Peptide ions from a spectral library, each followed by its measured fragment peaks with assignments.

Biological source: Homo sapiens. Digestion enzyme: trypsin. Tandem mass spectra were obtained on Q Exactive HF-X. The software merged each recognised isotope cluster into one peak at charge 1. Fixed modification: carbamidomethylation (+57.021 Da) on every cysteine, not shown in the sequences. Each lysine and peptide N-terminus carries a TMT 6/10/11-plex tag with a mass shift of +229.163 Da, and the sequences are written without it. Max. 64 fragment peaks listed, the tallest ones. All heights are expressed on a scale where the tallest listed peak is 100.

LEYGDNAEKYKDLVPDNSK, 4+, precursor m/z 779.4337
(110.071 7)
(120.081 3)
(136.076 8) = immonium Y
(155.126 5)
(156.124 5)
(158.130 3)
(158.137 5)
(173.150 7)
(175.119 4)
(175.157 4)
(176.160 6)
(185.093 3)
(186.153 4)
(188.160 5)
(213.087 4)
(230.171 79) = whole tag
(248.181 3)
(315.260 9) = a1
(343.255 12) = b1
(376.277 17) = y1
(444.303 3) = a2
(463.309 9) = y2
(472.298 14) = b2
(577.352 28) = y3
(632.307 8)
(635.361 4) = b3
(692.380 10) = b4
(789.432 71) = y5
(807.411 15) = b5
(888.500 4) = y6
(1001.586 6) = y7
(1121.534 3) = b8
(1215.699 3)
(1307.739 5)
(1421.834 3)
(1478.789 5) = b9
(1642.855 4)
(1884.977 4)
(1958.024 24)
(1994.193 3) = y11
(2000.118 3)
(2071.107 11)
(2097.128 4) = b12-NH3
(2115.146 100)
(2142.179 5)
(2152.188 3)
(2170.173 12)
(2180.233 11)
(2200.237 6)
(2228.232 44)
(2281.302 3)
(2299.305 17)
(2309.320 10)
(2327.299 32)
(2336.356 19)
(2539.380 7)
(2644.434 3)
(2801.465 5)
(2806.486 4)
(2886.568 4)
(2942.582 5)
(2959.598 46)
(3097.702 6)
(3115.718 52)
Probability correct: 0.99

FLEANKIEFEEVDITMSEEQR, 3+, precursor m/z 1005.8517
(110.072 19)
(120.081 9) = immonium F
(136.076 7)
(138.055 7)
(158.093 7) = y1-NH3
(173.150 8)
(175.119 40) = y1
(176.160 5)
(186.153 5)
(188.160 6)
(204.087 7)
(230.171 100) = whole tag
(243.027 10)
(286.152 9) = y2-NH3
(303.178 37) = y2
(349.245 16) = a1
(376.276 5)
(377.240 34) = b1
(432.221 12) = y3
(490.324 13) = b2
(591.371 7) = a3
(619.367 20) = b3
(648.297 7) = y5
(690.404 7) = b4
(755.428 5)
(779.337 7) = y6
(804.448 6) = b5
(821.475 5)
(868.511 10)
(880.386 11) = y7
(993.470 31) = y8
(1108.497 13) = y9
(1133.711 12) = a6
(1161.706 33) = b6
(1204.697 10)
(1207.566 9) = y10
(1246.795 11) = a7
(1274.791 18) = b7
(1304.768 10)
(1336.607 8) = y11
(1375.839 7) = a8
(1403.835 47) = b8
(1465.652 5) = y12
(1518.745 6)
(1550.903 13) = b9
(1612.719 11) = y13
(1651.953 6) = a10
(1679.944 21) = b10
(1741.761 9) = y14
(1780.997 5) = a11
(1808.989 27) = b11
(1854.845 5) = y15
(1908.059 8) = b12
(1993.077 6)
(2023.086 49) = b13
(2136.169 6) = b14
(2219.204 5) = b15-H2O
(2397.188 6) = y18
(2639.316 6) = y20
(2786.373 5)
(2841.409 6)
(2859.421 39)
(2997.534 12)
(3015.545 73) = parent
Probability correct: 0.99

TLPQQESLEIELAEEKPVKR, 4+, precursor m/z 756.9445
(101.071 13) = immonium Q
(102.055 10) = immonium E
(110.072 20)
(115.087 6)
(120.081 8)
(136.076 9)
(155.127 4)
(173.129 6) = int. SL-CO
(173.150 4)
(175.120 16) = y1
(199.072 4)
(201.124 7) = int. SL
(214.226 4)
(215.140 8) = int. LE-CO
(226.119 14) = int. PQ
(230.171 37) = whole tag
(241.083 4)
(243.135 12) = int. LE
(248.182 8)
(258.109 10) = int. QE
(327.131 6)
(330.167 5) = int. ESL
(331.219 20) = b1
(337.152 6)
(354.179 6) = int. PQQ
(376.277 6)
(416.308 8) = a2
(426.293 4) = b2-H2O
(444.304 100) = b2
(541.357 12) = b3
(558.383 19)
(641.421 10) = a4
(669.416 65) = b4
(686.442 10)
(728.500 12) = y4
(780.447 4) = b5-NH3
(797.475 29) = b5
(926.517 21) = b6
(978.516 6)
(995.538 20) = b7-H2O
(1013.550 17) = b7
(1085.760 27) = y5
(1148.642 4)
(1214.802 16) = y6
(1255.676 6) = b9
(1285.704 5)
(1343.846 14) = y7
(1397.858 4) = y8-NH3
(1414.884 36) = y8
(1500.884 4)
(1513.405 3)
(1527.968 47) = y9
(1613.976 5)
(1638.993 12) = y10-H2O
(1657.011 52) = y10
(1753.072 4) = y11-NH3
(1770.096 55) = y11
(1881.127 15) = y12-H2O
(1899.139 47) = y12
(2012.224 13) = y13
(2099.255 28) = y14
(2228.299 9) = y15
(2338.332 4) = y16-H2O
(2869.652 4)
Probability correct: 0.99

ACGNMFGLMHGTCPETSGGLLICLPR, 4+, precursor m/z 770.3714
(104.053 12) = immonium M
(110.072 42) = immonium H
(120.081 37) = immonium F
(133.043 10) = immonium C(cam)
(136.076 12)
(143.118 6)
(159.092 10)
(171.077 6)
(175.119 23) = y1
(195.088 6) = int. HG
(199.108 9) = int. PE-CO
(199.181 13)
(202.083 6) = int. SGG
(227.103 17) = int. PE
(228.135 6) = int. GGL
(230.171 54) = whole tag
(246.128 8) = int. IC-CO
(248.181 10)
(255.146 34) = y2-NH3
(272.173 30) = y2
(274.123 10) = int. IC
(301.208 7) = b1
(310.141 9) = int. PET-H2O
(328.151 6) = int. PET
(329.240 6)
(376.277 21)
(385.257 15) = y3
(387.207 7) = int. LIC
(545.288 60) = y4
(632.304 30) = b4
(657.422 6)
(658.372 73) = y5
(752.489 6)
(763.345 30) = b5
(884.543 6) = y7
(910.413 11) = b6
(941.563 12) = y8
(967.435 28) = b7
(998.586 18) = y9
(1052.525 6) = a8
(1080.520 29) = b8
(1085.618 16) = y10
(1097.733 6)
(1186.666 9) = y11
(1211.561 28) = b9
(1348.617 20) = b10
(1405.641 18) = b11
(1488.679 14) = b12-H2O
(1506.690 19) = b12
(1557.700 8)
(1575.711 12)
(1620.708 7)
(1638.726 21) = a13
(1648.706 16) = b13-H2O
(1666.721 35) = b13
(1864.822 7) = a15
(1892.817 22) = b15
(2176.929 7) = b19-H2O
(2194.940 22) = b19
(2310.283 18)
(2905.655 12)
(2922.681 43)
(3060.775 21)
(3077.801 100)
Probability correct: 0.99

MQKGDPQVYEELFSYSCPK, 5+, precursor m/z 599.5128
(101.071 3) = immonium Q
(102.055 7) = immonium E
(104.053 2) = immonium M
(105.066 4)
(110.072 24)
(115.087 5)
(116.017 3)
(119.049 4)
(120.081 28) = immonium F
(133.043 14) = immonium C(cam)
(136.076 50) = immonium Y
(159.092 6)
(175.120 10)
(223.108 5) = int. SY-CO
(226.119 5) = int. PQ
(230.171 35) = whole tag
(235.109 3) = int. FS
(237.169 13) = y2^2
(248.182 7)
(251.105 3) = int. SY
(259.093 5) = int. EE
(265.119 3) = int. YE-CO
(293.114 7) = int. YE
(301.245 3)
(329.240 6)
(376.277 29) = y1
(422.157 4) = int. YEE
(463.309 6)
(473.330 70) = y2
(513.360 3)
(529.318 2)
(536.306 8)
(555.409 2)
(558.319 3) = b6^2
(607.345 3)
(630.330 3)
(632.364 9)
(643.366 3)
(650.421 5)
(720.392 5) = y4
(861.452 4)
(870.545 4)
(916.590 2)
(970.490 2) = y6
(1018.578 100) = b5
(1029.675 4)
(1041.650 5)
(1043.657 4)
(1095.589 4)
(1132.659 5)
(1166.627 6)
(1166.733 4)
(1215.694 16) = a7
(1237.663 4)
(1243.690 54) = b7
(1314.766 7) = a8
(1342.759 30) = b8
(1399.786 6)
(1489.754 5)
(1490.753 23)
(1505.825 9) = b9
(1634.867 12) = b10
(1763.908 21) = b11
(2395.542 69)
Probability correct: 0.99